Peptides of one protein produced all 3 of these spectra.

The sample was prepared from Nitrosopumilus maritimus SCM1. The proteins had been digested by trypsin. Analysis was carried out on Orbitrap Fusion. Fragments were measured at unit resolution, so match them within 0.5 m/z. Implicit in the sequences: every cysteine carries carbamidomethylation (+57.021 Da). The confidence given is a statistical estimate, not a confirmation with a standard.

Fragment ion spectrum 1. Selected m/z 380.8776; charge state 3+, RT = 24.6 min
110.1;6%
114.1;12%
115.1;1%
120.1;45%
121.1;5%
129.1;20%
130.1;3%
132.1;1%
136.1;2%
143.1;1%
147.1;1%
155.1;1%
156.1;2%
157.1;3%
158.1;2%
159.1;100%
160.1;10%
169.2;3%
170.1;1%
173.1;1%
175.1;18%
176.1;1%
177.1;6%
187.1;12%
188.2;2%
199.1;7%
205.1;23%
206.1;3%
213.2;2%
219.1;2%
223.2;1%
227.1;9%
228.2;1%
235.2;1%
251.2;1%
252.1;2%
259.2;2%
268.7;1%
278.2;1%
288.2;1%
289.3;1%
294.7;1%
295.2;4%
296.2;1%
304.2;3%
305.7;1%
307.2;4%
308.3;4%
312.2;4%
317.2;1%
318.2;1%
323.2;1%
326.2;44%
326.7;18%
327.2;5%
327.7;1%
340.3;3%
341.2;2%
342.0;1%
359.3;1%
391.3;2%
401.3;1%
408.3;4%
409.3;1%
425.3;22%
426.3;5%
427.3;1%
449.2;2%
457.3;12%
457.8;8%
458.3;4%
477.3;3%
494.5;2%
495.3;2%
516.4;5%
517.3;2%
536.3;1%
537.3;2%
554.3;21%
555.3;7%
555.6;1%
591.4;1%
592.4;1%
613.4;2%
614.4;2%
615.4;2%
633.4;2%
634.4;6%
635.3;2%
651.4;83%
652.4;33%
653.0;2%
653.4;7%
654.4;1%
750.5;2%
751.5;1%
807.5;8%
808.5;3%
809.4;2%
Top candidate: SVFGVPELHR
Certainty: very high
Explained peaks:
y1: 175.1
y2: 312.2
y3: 425.3
y3++: 213.2
y4: 554.3
y5: 651.4
y5++: 326.2
y7: 807.5
b2: 187.1
y2-NH3: 295.2
y3-NH3: 408.3
y4-NH3: 537.3
y5-H2O: 633.4
y5-NH3: 634.4
b2-H2O: 169.2
a2: 159.1
imm(H): 110.1
imm(F): 120.1
y3-NH3 M+1: 409.3
y3 M+1: 426.3
y4 M+1: 555.3
y5-NH3 M+1: 635.3
y5 M+1: 652.4
y7 M+1: 808.5

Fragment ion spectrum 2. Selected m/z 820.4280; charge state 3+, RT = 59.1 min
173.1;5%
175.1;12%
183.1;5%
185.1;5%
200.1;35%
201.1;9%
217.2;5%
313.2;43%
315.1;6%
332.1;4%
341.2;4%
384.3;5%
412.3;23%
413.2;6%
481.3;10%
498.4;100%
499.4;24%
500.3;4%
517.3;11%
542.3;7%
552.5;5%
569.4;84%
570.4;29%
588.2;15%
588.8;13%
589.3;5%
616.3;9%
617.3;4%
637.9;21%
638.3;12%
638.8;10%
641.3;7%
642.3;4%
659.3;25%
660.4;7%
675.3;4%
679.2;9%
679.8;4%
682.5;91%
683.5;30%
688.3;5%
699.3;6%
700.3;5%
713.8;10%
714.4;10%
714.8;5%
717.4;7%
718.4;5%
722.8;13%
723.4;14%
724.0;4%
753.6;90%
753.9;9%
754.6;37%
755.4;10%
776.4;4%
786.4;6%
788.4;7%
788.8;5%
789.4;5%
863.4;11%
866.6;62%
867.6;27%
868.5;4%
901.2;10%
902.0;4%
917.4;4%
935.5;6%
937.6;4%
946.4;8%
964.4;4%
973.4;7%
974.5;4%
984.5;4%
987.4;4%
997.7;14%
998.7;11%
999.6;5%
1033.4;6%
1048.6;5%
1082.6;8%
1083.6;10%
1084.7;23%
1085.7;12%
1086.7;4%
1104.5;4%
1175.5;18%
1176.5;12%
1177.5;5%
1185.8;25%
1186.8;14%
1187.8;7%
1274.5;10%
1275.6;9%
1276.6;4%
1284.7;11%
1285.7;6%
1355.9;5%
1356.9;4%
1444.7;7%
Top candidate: AQLVSCPGCMAVTSMLALAPLIR
Certainty: very high
Explained peaks:
y1: 175.1
y4: 498.4
y5: 569.4
y6: 682.5
y7: 753.6
y8: 866.6
y9: 997.7
y10: 1084.7
y11: 1185.8
y12: 1284.7
y13: 1355.9
y17++: 901.2
b2: 200.1
b3: 313.2
b4: 412.3
b6: 659.3
b9: 973.4
b10: 1104.5
b11: 1175.5
b11++: 588.2
b12: 1274.5
b12++: 637.9
b13++: 688.3
b2-NH3: 183.1
b6-H2O: 641.3
b14-H2O: 1444.7
b14-H2O++: 722.8
b15-H2O++: 788.4
b5-H2O or y4-NH3: 481.3
b4 M+1: 413.2
y5 M+1: 570.4
b6 M+1: 660.4
y6 M+1: 683.5
y8 M+1: 867.6
b9 M+1: 974.5
y9 M+1: 998.7
y10 M+1: 1085.7
b11 M+1: 1176.5
y11 M+1: 1186.8
b12 M+1: 1275.6
y12 M+1: 1285.7
y13 M+1: 1356.9

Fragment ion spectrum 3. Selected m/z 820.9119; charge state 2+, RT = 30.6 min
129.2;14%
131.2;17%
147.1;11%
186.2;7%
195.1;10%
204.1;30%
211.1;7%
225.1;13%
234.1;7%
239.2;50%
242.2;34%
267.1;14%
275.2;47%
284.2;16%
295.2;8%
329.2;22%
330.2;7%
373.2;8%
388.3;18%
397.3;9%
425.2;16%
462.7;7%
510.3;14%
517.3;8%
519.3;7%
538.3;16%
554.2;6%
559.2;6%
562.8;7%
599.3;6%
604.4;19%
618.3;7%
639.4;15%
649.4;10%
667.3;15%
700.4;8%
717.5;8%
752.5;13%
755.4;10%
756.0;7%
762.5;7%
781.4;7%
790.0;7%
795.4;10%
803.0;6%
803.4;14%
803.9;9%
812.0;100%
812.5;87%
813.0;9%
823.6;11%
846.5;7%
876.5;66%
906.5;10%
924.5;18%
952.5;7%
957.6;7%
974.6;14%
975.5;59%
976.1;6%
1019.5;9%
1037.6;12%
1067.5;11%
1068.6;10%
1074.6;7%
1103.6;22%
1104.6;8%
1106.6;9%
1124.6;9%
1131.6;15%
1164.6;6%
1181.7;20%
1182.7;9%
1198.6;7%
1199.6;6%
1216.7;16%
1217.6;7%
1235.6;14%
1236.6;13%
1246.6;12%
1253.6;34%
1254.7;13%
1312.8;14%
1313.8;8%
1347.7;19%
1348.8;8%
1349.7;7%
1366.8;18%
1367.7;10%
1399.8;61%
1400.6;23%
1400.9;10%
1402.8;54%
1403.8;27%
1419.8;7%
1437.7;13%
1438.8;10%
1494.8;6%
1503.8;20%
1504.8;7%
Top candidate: HTGEIEQELSEIAGK
Certainty: very high
Explained peaks:
y1: 147.1
y2: 204.1
y3: 275.2
y4: 388.3
y5: 517.3
y6: 604.4
y7: 717.5
y8: 846.5
y9: 974.6
y10: 1103.6
y11: 1216.7
y13: 1402.8
y14: 1503.8
y14++: 752.5
b2: 239.2
b4: 425.2
b5: 538.3
b6: 667.3
b7: 795.4
b8: 924.5
b9: 1037.6
b9++: 519.3
b10: 1124.6
b10++: 562.8
b11: 1253.6
b12: 1366.8
b13: 1437.7
b14: 1494.8
y1-H2O: 129.2
y2-H2O: 186.2
y7-NH3: 700.4
y9-NH3: 957.6
y11-H2O: 1198.6
b6-H2O: 649.4
b8-H2O: 906.5
b9-H2O: 1019.5
b10-H2O: 1106.6
b11-H2O: 1235.6
b13-H2O: 1419.8
a2: 211.1
a4: 397.3
a5: 510.3
a6: 639.4
parent-H2O++: 812.0
y10 M+1: 1104.6
y11 M+1: 1217.6
b11 M+1: 1254.7
b12 M+1: 1367.7
y13 M+1: 1403.8
b13 M+1: 1438.8
y14 M+1: 1504.8

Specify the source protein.
Putative [LysW]-L-2-aminoadipate/[LysW]-L-glutamate phosphate reductase (lysY, A9A1K6).

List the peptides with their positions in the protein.
SVFGVPELHR (126-135), AQLVSCPGCMAVTSMLALAPLIR (141-163), HTGEIEQELSEIAGK (208-222).

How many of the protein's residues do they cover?
They cover 48 of 348 residues (14%).